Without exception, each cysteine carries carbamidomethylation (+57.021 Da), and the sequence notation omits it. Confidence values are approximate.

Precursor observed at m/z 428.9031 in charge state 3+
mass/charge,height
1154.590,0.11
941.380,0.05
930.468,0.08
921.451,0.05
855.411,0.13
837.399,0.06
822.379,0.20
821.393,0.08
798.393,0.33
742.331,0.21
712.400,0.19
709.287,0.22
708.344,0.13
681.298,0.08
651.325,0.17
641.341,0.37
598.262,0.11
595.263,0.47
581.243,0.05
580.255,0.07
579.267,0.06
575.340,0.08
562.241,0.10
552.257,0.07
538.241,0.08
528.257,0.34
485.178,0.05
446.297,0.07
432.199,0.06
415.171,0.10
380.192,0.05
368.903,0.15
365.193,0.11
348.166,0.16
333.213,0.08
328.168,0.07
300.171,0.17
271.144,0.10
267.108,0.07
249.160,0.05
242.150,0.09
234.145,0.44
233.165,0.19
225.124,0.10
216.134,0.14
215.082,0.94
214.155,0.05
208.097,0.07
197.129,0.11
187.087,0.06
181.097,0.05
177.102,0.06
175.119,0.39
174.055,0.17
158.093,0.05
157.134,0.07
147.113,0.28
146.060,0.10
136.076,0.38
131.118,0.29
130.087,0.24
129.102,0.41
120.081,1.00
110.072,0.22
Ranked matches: {"LQLW(+31.99)HELVSK": 0.90}
Modified residues: dioxidation on W4
Chemical formula: C59H93N15O17
Calculated monoisotopic mass: 1283.6874 Da
Mass error: +0.1 ppm
Share of listed intensity explained: 28%
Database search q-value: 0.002
Observed mass: 1283.687 Da
Residues the ladder does not order: L1-Q2
Annotated peaks: 110.072 imm(H); 129.102 y(1)-H2O; 130.087 y(1)-NH3; 147.113 y(1); 214.155 a(2); 216.134 y(2)-H2O; 225.124 b(2)-NH3; 234.145 y(2); 242.150 b(2); 333.213 y(3); 380.192 int. HEL; 446.297 y(4); 485.178 int. W(+31.99)HE; 575.340 y(5); 598.262 int. LW(+31.99)HE; 712.400 y(6); 821.393 b(6)-H2O; 822.379 b(6)-NH3; 930.468 y(7); 1154.590 y(9)-NH3

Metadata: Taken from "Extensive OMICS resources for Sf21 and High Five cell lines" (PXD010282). The study's record names Spodoptera frugiperda and Trichoplusia ni. Sample details: strain: Sf21; material: cells; extract: tryptic peptides, high pH reversed-phase prefractionated; method: MaxQuant Andromeda peak list, HCD FTMS. Digested with trypsin. The peak lists were processed by MaxQuant, which moves fragments of known charge to their 1+ m/z.